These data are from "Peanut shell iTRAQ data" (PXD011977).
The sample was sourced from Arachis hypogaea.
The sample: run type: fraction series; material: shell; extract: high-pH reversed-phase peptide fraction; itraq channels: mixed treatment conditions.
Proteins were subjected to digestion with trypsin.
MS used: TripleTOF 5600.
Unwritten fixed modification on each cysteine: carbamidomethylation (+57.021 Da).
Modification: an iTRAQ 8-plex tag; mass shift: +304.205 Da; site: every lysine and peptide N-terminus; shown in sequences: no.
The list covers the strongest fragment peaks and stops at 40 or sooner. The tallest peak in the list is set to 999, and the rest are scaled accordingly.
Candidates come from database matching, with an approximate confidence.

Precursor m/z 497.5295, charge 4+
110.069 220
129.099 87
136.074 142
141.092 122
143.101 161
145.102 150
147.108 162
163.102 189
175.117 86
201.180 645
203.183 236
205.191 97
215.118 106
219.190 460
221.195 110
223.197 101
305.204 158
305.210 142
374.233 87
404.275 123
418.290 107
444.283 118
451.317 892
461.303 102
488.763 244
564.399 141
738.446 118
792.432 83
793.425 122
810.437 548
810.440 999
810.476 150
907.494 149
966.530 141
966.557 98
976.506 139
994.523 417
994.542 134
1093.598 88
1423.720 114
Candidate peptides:
  RFSDPSVQSDIK - 99%
Molecular formula: C73[13C]14H143N23[15N]2O27 | Precursor error: -5.4 ppm | Bonds covered: 6 of 11 | Order not fixed by the main ion series: R1-D4, Q8-D10
Annotated peaks: {"intact tag": 305.21, "y1": 451.32, "b6-18^2": 488.76, "y2": 564.40, "b4-18": 792.43, "b4": 810.44, "b5": 907.49, "a6": 966.53, "b6-18": 976.51, "b6": 994.52, "b7": 1093.60, "b10": 1423.72}